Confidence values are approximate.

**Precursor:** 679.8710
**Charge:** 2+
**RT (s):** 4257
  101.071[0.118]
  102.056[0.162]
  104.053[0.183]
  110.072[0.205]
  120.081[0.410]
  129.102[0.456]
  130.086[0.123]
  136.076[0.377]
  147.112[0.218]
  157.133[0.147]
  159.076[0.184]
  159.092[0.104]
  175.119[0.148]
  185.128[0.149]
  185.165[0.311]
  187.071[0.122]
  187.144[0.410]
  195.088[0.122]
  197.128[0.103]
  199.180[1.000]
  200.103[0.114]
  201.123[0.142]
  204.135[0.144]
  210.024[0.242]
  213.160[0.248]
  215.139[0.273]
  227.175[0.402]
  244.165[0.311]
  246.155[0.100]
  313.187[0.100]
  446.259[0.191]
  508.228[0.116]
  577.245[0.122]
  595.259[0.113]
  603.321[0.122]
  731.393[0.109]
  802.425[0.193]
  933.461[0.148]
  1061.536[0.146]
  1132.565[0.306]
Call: LIAGAMADAVLEGK
Certainty: 99%
Formula: C59H103N15O19S
Mass error: -0.1 ppm
Backbone bonds with an ion: 8 of 13
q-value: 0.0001
Residues the ladder does not order: G4-A5, D8-V10, L11-E12
Assignments: a2 at 199.180; y1-H2O at 129.102; b2 at 227.175; y12 at 1132.565; y1 at 147.112; y8 at 802.425; y4 at 446.259; imm(M) at 104.053; imm(E) at 102.056; y9 at 933.461; y11 at 1061.536; y2 at 204.135; y1-NH3 at 130.086; internal-AGA at 200.103; y7 at 731.393; internal-IAGA at 313.187

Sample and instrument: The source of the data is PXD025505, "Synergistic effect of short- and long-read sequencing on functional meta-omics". Conditions of this sample: organism: human gut metagenome; material: feces; clinical group: healthy; extract: protein fraction from sequential DNA/RNA/protein extraction, in-gel tryptic digest. The digestion used trypsin. The mass spectrometer was Q Exactive HF.